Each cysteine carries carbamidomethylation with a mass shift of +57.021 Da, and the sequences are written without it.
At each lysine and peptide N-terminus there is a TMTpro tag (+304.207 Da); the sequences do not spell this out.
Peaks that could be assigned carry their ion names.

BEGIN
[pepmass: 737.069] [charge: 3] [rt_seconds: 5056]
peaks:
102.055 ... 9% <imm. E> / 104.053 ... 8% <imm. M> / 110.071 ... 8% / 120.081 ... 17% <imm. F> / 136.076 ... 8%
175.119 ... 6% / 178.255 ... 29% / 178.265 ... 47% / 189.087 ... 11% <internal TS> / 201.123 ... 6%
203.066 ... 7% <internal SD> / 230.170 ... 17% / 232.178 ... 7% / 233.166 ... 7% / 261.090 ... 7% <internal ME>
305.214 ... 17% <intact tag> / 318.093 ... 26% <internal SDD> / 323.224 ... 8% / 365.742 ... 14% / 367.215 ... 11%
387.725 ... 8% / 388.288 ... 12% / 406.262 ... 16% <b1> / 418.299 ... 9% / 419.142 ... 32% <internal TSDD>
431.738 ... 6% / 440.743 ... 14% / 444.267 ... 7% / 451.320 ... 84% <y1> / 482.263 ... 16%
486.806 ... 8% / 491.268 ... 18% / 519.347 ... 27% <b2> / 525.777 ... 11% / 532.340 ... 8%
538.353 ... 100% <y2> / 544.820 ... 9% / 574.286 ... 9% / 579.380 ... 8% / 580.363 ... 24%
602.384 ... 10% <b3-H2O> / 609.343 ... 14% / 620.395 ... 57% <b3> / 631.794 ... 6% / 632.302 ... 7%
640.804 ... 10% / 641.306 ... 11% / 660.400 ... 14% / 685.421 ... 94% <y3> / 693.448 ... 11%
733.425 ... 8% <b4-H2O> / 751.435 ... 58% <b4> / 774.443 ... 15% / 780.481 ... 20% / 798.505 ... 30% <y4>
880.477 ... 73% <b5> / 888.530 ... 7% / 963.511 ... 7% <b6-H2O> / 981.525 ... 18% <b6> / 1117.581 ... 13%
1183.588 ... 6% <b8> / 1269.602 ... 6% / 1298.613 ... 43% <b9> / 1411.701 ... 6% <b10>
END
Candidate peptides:
1. TITMETSDDLLFSK 99%
Chemical formula: C85[13C]14H163N17[15N]4O32S; Share of listed intensity explained: 62%; Bond coverage: 12 of 13; From protein: DnaJ heat shock protein family (Hsp40) member C13 (Dnajc13, D4AFX7); Position in protein: 1406-1419; Protein's organism: Mus musculus; Observed mass: 2208.185 Da; Order not fixed by the main ion series: S7-D8

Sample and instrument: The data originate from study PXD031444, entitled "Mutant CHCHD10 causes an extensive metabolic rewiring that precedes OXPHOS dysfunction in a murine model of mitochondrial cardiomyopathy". Organism(s): Mus musculus. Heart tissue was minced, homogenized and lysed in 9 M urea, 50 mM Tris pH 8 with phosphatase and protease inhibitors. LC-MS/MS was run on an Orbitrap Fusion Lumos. Sample details: material: heart. Digestion was done with trypsin. Acquisition details: instrument Orbitrap Fusion Lumos, fragmentation HCD.